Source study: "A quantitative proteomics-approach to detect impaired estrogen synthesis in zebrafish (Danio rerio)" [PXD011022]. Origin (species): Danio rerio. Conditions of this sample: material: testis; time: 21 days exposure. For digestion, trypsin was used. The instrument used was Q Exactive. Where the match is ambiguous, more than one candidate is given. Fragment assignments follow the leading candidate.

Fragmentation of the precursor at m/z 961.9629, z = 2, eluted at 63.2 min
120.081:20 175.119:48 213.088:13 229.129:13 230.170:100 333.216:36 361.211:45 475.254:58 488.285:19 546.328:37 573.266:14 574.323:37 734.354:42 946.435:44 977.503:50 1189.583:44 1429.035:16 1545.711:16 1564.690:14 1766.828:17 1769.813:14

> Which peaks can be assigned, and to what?
y1 +R at 175.119, y4 +ELA at 488.285, y8 at 977.503, y10 +PD at 1189.583, b1 +[TMT6plex]-M at 361.211, b2 +N at 475.254, b3 +V at 574.323, b4 +C[Carbamidomethyl] at 734.354, b6 +PD at 946.435, b11 at 1564.690, y2-NH3 at 229.129, y13-NH3 at 1545.711, a1 at 333.216, a3 at 546.328, PD internal at 213.088, PDVNF internal at 573.266, F immonium at 120.081, tag ion at 230.170

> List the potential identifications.
[TMT6plex]-MNVC[Carbamidomethyl]PDVNFEELAR (prob. 99%)

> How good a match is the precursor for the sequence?
That is an error of -6.1 ppm, since the calculated m/z is 961.9687.

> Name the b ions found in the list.
b1, b2, b3, b4, b6 and b11.